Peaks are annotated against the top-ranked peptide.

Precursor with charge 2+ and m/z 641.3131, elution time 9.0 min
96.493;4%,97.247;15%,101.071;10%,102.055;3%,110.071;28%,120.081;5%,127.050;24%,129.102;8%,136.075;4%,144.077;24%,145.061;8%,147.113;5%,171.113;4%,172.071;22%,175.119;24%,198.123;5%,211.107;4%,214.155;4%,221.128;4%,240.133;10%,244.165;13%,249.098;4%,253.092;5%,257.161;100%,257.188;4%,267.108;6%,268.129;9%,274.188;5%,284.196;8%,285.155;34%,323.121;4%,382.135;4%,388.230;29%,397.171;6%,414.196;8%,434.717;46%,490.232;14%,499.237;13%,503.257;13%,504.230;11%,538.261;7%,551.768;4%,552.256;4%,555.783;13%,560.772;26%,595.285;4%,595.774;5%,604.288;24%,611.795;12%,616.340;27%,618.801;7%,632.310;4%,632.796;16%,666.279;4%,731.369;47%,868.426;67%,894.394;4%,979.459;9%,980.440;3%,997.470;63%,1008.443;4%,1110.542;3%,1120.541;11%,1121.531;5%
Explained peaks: 175.119 y1+ | 274.188 y2+ | 388.230 y3+ | 503.257 y4+ | 616.340 y5+ | 731.369 y6+ | 868.426 y7+ | 434.717 y7++ | 997.470 y8+ | 499.237 y8++ | 555.783 y9++ | 172.071 b1+ | 285.155 b2+ | 414.196 b3+ | 666.279 b5+ | 894.394 b7+ | 1008.443 b8+ | 979.459 y8-H2O+ | 980.440 y8-NH3+ | 490.232 y8-H2O++ | 268.129 b2-NH3+ | 397.171 b3-NH3+ | 144.077 a1+ | 257.161 a2+ | 632.310 p-H2O++ | 632.796 p-NH3++ | 249.098 internal-EH-H2O | 253.092 internal-HD | 267.108 internal-EH | 382.135 internal-EHD | 102.055 imm(E) | 110.071 imm(H)
Hits: {"(cam)-NLEHDLDNVR": "likely"}
Observed mass: 1280.612 Da

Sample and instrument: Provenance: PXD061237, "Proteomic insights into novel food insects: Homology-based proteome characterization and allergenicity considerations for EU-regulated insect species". Recorded for this sample: material: dried whole insect powder. Enzymatic digestion was performed using trypsin. These spectra were measured on Q Exactive HF.